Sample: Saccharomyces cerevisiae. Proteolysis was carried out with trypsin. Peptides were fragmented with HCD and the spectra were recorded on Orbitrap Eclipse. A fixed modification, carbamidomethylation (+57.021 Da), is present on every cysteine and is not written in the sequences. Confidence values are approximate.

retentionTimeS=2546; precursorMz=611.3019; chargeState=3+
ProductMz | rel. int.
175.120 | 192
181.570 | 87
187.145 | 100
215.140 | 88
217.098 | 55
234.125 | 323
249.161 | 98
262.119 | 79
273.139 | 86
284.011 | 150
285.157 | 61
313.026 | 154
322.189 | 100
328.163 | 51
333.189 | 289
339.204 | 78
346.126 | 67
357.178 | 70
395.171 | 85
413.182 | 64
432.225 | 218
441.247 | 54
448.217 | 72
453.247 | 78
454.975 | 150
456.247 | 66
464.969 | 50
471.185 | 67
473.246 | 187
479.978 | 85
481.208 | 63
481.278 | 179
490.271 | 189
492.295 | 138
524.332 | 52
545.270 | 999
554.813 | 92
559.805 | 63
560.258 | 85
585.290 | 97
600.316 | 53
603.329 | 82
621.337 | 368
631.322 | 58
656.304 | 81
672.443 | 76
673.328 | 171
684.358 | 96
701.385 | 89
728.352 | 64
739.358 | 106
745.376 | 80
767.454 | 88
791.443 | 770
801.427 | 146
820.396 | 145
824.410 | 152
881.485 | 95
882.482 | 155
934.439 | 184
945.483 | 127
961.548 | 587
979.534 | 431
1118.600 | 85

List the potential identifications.
1. ITTEDPAK[+42.0106]NFQPDTGR - high, 99%

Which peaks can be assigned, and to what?
175.120 = y1+, 333.189 = y3+, 448.217 = y4+, 545.270 = y5+, 273.139 = y5++, 673.328 = y6+, 820.396 = y7+, 934.439 = y8+, 215.140 = b2+, 560.258 = b5+, 728.352 = b7+, 656.304 = y6-NH3+, 328.163 = y6-H2O++, 187.145 = a2+, 339.204 = int. PAK[+42.0106], 346.126 = int. TED, 432.225 = int. K[+42.0106]NF, 453.247 = int. PAK[+42.0106]N, 600.316 = int. PAK[+42.0106]NF

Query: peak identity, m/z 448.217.
At m/z 448.217 the ion is y4+, which denotes the last 4 residues (DTGR), charge 1+.

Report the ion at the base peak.
At m/z 545.270 the ion is y5+, which denotes the last 5 residues (PDTGR), charge 1+.

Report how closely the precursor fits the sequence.
A theoretical m/z of 611.2989 puts the error at +4.9 ppm.

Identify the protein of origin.
Pyruvate carboxylase 1 (PYC1, P11154), residues 362 to 377.